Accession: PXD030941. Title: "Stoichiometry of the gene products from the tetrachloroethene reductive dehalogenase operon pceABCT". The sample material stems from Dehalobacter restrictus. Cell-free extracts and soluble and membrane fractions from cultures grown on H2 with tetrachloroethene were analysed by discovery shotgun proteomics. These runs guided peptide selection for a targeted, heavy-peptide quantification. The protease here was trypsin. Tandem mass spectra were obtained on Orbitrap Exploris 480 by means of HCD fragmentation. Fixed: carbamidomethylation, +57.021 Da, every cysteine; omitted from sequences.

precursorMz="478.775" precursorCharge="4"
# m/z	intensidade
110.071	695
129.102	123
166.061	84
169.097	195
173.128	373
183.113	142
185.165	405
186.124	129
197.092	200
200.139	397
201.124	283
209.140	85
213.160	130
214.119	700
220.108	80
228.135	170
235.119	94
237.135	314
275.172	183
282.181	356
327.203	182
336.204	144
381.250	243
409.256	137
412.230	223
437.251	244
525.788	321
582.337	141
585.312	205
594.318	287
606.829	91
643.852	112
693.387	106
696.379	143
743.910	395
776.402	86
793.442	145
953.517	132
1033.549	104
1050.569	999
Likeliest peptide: VNLVTVVHPSGLNGLHAGK
Certainty: 99%
Elemental formula: C85H142N26O24; Monoisotopic mass: 1911.0690 Da; From protein: Alanine--tRNA ligase (alaS, A0A857DI90); Position in protein: 810-828; Precursor neutral mass: 1911.071 Da
Assigned peaks: y11 (1050.569), b2 (214.119), immonium H (110.071), int(LV-28) (185.165), int(NL-28) (200.139), y15^2+ (743.910), int(VT-28) (173.128), y11^2+ (525.788), int(VH) (237.135), y12^2+ (594.318), int(VT) (201.124), int(TVVH) (437.251), y4 (412.230), y12-18^2+ (585.312), b2-17 (197.092), y3 (275.172), b3 (327.203), int(NL) (228.135), y16^2+ (793.442), int(VVH) (336.204), y7 (696.379), int(VT-18) (183.113), y6 (582.337), y10 (953.517), int(LV) (213.160), a2 (186.124), y1-18 (129.102), y13^2+ (643.852), y14^2+ (693.387), y11-17 (1033.549), int(HP) (235.119), int(VH-28) (209.140)